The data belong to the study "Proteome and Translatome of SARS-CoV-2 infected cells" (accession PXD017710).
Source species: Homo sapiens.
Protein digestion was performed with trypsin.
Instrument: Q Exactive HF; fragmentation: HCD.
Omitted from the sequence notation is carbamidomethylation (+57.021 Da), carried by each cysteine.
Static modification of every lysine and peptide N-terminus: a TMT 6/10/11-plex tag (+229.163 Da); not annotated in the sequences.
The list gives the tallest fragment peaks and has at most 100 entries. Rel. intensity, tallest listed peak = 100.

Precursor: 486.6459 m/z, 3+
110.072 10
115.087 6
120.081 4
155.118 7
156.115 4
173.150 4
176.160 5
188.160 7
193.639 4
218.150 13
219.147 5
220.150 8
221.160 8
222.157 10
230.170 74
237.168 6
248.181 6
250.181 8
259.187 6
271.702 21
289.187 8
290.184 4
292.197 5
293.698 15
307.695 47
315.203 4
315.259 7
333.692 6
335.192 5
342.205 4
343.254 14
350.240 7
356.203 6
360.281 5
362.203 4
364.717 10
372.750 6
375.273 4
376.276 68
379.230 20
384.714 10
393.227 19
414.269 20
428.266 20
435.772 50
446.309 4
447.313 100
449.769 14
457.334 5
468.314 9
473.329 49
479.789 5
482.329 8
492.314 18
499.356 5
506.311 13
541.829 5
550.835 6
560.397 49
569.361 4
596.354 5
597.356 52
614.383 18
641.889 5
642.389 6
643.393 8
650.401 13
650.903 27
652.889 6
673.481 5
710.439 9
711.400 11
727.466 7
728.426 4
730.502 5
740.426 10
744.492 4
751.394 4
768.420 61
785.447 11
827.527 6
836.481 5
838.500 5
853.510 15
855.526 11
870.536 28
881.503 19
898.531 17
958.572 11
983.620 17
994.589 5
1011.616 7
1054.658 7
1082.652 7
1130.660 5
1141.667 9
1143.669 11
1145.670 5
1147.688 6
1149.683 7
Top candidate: LRDNGLLAK 99%
Mods: only the fixed ones
Formula: C59[13C]8H118N16[15N]2O17
Theoretical neutral mass: 1456.9131 Da
Share of listed intensity explained: 55%
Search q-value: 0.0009
Measured neutral mass: 1456.916 Da
Stretches of unproven order: none
Peak labels: 230.170 = intact tag, 250.181 = b2^2+, 307.695 = b3^2+, 315.259 = a1, 343.254 = b1, 356.203 = b4-17^2+, 364.717 = b4^2+, 376.276 = y1, 384.714 = b5-17^2+, 393.227 = b5^2+, 447.313 = y2, 449.769 = b6^2+, 482.329 = b2-17, 499.356 = b2, 506.311 = b7^2+, 541.829 = b8^2+, 560.397 = y3, 597.356 = b3-17, 614.383 = b3, 673.481 = y4, 711.400 = b4-17, 728.426 = b4, 730.502 = y5, 768.420 = b5-17, 785.447 = b5, 827.527 = y6-17, 870.536 = a6, 881.503 = b6-17, 898.531 = b6, 983.620 = a7, 994.589 = b7-17, 1011.616 = b7, 1054.658 = a8, 1082.652 = b8